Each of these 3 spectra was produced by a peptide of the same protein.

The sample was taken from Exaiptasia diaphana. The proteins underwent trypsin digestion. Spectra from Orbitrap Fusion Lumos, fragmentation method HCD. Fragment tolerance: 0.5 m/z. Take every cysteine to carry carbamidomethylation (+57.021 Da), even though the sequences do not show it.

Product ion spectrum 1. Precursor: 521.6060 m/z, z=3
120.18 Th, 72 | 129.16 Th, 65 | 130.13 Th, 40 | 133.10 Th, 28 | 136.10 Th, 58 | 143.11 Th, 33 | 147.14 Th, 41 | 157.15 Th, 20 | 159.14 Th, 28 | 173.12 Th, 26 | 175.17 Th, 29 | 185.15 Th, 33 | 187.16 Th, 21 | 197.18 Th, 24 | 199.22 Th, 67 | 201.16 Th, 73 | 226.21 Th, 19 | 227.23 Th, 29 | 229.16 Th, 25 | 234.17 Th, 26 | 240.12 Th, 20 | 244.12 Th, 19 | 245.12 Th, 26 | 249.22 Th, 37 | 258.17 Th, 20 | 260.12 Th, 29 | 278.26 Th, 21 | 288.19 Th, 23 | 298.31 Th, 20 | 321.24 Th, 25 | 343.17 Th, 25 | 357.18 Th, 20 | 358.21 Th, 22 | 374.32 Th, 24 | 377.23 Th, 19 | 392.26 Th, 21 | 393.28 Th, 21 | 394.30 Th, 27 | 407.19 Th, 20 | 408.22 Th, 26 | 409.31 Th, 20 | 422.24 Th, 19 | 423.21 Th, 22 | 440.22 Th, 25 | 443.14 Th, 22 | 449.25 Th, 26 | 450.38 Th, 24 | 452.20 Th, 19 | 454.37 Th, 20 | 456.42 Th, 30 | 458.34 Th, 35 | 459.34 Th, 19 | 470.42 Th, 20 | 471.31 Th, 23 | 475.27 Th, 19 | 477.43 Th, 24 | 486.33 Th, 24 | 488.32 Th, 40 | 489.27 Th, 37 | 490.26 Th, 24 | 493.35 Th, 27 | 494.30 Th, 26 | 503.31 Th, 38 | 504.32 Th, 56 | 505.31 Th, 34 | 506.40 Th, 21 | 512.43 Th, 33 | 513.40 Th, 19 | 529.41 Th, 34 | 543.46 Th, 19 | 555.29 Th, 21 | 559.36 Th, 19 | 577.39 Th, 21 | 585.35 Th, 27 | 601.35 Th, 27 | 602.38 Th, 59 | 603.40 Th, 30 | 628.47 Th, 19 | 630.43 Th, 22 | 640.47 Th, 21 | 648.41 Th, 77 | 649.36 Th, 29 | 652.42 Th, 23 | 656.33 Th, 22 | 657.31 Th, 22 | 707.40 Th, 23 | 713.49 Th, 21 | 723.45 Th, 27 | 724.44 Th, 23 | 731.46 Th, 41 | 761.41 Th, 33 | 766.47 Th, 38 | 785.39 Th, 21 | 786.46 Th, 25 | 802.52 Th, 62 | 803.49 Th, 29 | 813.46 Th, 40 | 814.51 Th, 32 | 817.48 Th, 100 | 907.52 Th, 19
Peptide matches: {"KAFDDAIAELDNLK": "99%"}
Matched peaks:
- y1, 147.14
- y3, 374.32
- y4, 489.27
- y5, 602.38
- y6, 731.46
- y7, 802.52
- y8(2+), 458.34
- b6, 648.41
- b7, 761.41
- b12(2+), 652.42
- y1-18, 129.16
- y4-18, 471.31
- y5-17, 585.35
- imm(F), 120.18
- y5 M+1, 603.40
- b6 M+1, 649.36
- y7 M+1, 803.49

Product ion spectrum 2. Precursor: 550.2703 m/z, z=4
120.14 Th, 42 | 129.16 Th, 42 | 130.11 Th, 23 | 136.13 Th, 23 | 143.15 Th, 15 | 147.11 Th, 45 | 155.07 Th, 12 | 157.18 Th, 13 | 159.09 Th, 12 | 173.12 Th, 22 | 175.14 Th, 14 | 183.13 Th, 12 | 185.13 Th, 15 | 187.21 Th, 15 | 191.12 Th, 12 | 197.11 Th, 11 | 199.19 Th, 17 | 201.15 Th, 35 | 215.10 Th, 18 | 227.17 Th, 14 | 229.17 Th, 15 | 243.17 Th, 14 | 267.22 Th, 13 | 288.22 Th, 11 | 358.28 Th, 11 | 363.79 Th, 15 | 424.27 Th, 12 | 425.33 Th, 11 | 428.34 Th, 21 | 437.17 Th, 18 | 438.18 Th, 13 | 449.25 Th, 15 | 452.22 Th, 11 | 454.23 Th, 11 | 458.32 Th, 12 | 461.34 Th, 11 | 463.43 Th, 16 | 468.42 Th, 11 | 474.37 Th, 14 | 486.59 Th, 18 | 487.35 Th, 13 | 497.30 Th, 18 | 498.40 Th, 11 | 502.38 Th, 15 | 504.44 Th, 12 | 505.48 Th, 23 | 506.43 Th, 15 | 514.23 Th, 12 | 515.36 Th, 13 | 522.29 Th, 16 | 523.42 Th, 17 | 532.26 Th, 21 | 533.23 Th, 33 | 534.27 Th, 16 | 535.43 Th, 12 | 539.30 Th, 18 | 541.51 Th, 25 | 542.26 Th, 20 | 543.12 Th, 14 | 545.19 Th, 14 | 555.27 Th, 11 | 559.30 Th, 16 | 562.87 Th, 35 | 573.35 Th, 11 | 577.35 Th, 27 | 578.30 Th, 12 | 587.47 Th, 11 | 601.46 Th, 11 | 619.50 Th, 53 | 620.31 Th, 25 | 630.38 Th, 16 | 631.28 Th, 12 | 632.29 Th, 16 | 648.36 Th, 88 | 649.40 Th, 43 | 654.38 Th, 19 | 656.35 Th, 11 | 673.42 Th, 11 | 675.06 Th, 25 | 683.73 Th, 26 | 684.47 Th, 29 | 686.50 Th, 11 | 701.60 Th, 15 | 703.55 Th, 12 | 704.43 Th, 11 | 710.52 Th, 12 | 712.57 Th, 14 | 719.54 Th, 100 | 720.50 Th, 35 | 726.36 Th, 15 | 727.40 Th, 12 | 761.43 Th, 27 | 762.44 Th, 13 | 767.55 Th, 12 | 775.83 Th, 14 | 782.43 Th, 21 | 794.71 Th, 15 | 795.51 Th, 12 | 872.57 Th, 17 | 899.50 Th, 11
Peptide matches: {"KAFDDAIAELDNLKDDNYK": "99%"}
Matched peaks:
- y1, 147.11
- y3, 424.27
- y4, 539.30
- y5, 654.38
- y6, 782.43
- y9(2+), 562.87
- y10(2+), 619.50
- y12(2+), 719.54
- b5, 577.35
- b6, 648.36
- b7, 761.43
- y1-18, 129.16
- y4-17, 522.29
- b2-17, 183.13
- b5-18, 559.30
- b6-18 or b17(3+), 630.38
- imm(F), 120.14
- imm(Y), 136.13
- b5 M+1, 578.30
- b6 M+1, 649.40
- b7 M+1, 762.44

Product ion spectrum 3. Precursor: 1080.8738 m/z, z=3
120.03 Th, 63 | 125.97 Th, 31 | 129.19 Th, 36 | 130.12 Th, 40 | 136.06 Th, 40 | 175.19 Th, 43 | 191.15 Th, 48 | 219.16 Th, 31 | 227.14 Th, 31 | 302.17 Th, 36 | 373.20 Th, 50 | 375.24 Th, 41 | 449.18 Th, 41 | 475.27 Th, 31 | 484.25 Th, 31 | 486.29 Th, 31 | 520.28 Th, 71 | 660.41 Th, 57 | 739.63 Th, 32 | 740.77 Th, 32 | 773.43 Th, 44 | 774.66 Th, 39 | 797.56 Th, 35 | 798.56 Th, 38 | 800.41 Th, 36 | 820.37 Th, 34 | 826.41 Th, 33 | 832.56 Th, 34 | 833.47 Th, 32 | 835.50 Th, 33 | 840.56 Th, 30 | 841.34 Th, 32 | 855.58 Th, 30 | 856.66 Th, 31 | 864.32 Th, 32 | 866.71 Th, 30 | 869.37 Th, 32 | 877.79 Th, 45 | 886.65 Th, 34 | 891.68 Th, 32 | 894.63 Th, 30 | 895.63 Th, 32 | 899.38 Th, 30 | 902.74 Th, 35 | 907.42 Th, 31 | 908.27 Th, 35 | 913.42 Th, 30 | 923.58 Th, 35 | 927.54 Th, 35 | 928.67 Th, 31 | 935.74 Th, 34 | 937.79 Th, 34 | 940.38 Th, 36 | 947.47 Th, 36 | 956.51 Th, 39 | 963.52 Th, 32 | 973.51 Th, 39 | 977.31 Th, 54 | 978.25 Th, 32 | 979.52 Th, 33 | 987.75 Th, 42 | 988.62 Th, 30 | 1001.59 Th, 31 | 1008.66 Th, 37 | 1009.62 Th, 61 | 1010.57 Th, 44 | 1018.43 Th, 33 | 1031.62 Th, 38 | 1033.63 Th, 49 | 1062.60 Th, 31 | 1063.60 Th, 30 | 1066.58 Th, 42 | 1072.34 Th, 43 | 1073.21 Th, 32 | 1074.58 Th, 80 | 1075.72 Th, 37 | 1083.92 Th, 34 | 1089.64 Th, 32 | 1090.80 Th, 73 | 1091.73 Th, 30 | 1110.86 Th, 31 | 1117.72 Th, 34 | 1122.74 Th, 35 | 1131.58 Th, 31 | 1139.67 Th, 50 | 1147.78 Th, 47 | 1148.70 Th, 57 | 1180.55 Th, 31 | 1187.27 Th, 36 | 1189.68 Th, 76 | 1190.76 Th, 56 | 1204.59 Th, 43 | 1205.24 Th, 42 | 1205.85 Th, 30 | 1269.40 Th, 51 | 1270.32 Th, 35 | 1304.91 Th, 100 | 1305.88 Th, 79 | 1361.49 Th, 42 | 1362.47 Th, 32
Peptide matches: {"AFDDAIAELDNLKDDNYKDSTLIMQLLR": "99%"}
Matched peaks:
- y1, 175.19
- y5, 660.41
- y6, 773.43
- y7, 886.65
- y8, 987.75
- y9, 1074.58
- y10, 1189.68
- y14(2+), 855.58
- y16(2+), 977.31
- y17(2+), 1033.63
- y18(2+), 1090.80
- y20(2+), 1204.59
- y21(2+), 1269.40
- y22(2+), 1304.91
- y23(2+), 1361.49
- b2, 219.16
- b4, 449.18
- b5, 520.28
- b19(2+), 1083.92
- a2, 191.15
- imm(F), 120.03
- imm(Y), 136.06
- y8 M+1, 988.62
- y9 M+1, 1075.72
- y10 M+1, 1190.76

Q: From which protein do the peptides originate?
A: 14-3-3 domain-containing protein (A0A913Y920).

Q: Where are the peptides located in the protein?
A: KAFDDAIAELDNLK (202-215), KAFDDAIAELDNLKDDNYK (202-220), AFDDAIAELDNLKDDNYKDSTLIMQLLR (203-230).

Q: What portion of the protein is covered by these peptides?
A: Covered: 29 of 256 residues = 11%.